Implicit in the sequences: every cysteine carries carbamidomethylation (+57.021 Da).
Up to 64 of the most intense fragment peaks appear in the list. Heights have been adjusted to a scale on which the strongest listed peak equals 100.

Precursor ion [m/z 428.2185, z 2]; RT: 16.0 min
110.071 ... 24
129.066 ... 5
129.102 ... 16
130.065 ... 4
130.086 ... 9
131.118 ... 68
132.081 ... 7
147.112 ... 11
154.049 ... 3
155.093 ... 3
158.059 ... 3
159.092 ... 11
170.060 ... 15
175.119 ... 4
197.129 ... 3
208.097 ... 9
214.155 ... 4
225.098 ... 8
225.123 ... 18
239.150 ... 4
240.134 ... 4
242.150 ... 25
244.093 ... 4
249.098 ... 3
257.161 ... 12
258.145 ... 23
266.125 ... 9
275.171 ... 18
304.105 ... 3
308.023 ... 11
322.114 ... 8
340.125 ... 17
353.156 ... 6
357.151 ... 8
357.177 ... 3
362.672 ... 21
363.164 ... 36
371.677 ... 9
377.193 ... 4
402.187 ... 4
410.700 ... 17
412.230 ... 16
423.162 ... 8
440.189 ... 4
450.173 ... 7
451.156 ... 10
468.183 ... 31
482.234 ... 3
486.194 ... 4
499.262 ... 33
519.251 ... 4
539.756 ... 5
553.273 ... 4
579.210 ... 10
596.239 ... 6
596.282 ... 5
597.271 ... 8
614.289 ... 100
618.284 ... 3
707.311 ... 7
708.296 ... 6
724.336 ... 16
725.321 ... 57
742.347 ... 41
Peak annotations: 147.11 is y1 +K; 275.17 is y2 +Q; 412.23 is y3 +H; 499.26 is y4 +S; 614.29 is y5 +D; 742.35 is y6 +Q; 371.68 is y6(2+); 242.15 is b2 +LQ; 357.18 is b3 +D; 129.10 is y1-18; 130.09 is y1-17; 257.16 is y2-18; 258.15 is y2-17; 482.23 is y4-17; 596.28 is y5-18; 724.34 is y6-18; 725.32 is y6-17; 362.67 is y6-18(2+); 363.16 is y6-17(2+); 225.12 is b2-17; 214.16 is a2; 225.10 is int. SH; 244.09 is int. QD; 266.13 is int. HQ; 322.11 is int. DSH-18; 340.13 is int. DSH; 353.16 is int. SHQ; 468.18 is int. QDSH; 110.07 is imm. H
Possible sequences:
* LQDSHQK, 0.99
Modifications: none | Error: -2.5 ppm | Cleavages seen: 6 of 6 | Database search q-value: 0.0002 | Measured neutral mass: 854.422 Da | Termini: one end was not made by the enzyme

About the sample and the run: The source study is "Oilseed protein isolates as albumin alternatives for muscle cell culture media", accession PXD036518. Alkaline extraction (pH 12.5), acid precipitation (pH 4.5), resolubilization at pH 7.2, 3 kDa ultrafiltration; DTT/IAA, S-trap trypsin digestion; nanoLC C18 100-min gradient, Orbitrap Exploris 480 DDA. Experimental condition: organism: Glycine max; material: soybean protein isolate; extract: alkaline extraction, acid precipitation, soluble at pH 7.2, ultrafiltration 3 kDa. Cleavage enzyme: trypsin. These are HCD spectra acquired on Orbitrap Exploris 480.